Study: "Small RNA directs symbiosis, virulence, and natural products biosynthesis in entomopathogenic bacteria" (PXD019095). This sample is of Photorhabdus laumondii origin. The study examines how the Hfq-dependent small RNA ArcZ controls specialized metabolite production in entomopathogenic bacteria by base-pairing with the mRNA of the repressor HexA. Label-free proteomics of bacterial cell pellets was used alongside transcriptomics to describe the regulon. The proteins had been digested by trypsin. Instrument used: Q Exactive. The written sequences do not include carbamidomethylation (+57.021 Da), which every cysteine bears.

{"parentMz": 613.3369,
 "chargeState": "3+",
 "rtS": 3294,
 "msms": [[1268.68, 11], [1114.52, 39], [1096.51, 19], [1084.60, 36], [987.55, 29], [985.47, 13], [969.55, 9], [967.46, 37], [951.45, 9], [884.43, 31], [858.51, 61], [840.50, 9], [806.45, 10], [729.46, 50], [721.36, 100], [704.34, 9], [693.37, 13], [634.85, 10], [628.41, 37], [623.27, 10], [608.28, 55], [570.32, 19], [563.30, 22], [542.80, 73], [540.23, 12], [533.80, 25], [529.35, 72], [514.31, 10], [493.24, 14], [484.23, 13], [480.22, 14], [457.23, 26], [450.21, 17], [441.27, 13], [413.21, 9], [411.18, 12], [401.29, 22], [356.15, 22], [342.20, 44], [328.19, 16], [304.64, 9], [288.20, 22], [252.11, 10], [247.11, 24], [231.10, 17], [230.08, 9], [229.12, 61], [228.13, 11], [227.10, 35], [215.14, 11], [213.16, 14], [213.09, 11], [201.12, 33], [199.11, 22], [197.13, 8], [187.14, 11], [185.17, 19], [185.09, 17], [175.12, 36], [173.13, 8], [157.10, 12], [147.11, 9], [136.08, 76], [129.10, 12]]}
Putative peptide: IDIVEPSPEETVQIIR
Est. probability: 99%
Modified residues: none
Formula: C81H136N20O28
Monoisotopic mass: 1836.9833 Da
Precursor mass error: +3.0 ppm
Bonds covered: 13 of 15
From protein: ATP-dependent Clp protease ATP-binding subunit ClpA (clpA, A0A6L9JI04)
Protein positions: 343-358
Taxon: Photorhabdus laumondii
Order not fixed by the main ion series: I1-D2, P6-S7
Matched peaks: 542.80 is y9 2+; 529.35 is y4; 229.12 is b2; 858.51 is y7; 729.46 is y6; 342.20 is b3; 628.41 is y5; 175.12 is y1; 1084.60 is y9; 227.10 is int. EP; 201.12 is a2; 987.55 is y8; 457.23 is int. DIVE; 533.80 is y9-H2O 2+; 401.29 is y3; 199.11 is int. EP-CO; 356.15 is int. PEE; 288.20 is y2; 570.32 is b5; 185.17 is int. IV-CO; 185.09 is int. PS; 231.10 is int. ET; 328.19 is int. DIV; 213.16 is int. IV; 441.27 is b4; 540.23 is int. PSPEE; 157.10 is int. PS-CO; 411.18 is int. EPSP; 228.13 is int. VQ; 213.09 is int. ET-H2O; 1268.68 is y11; 634.85 is y11 2+; 413.21 is int. VEPS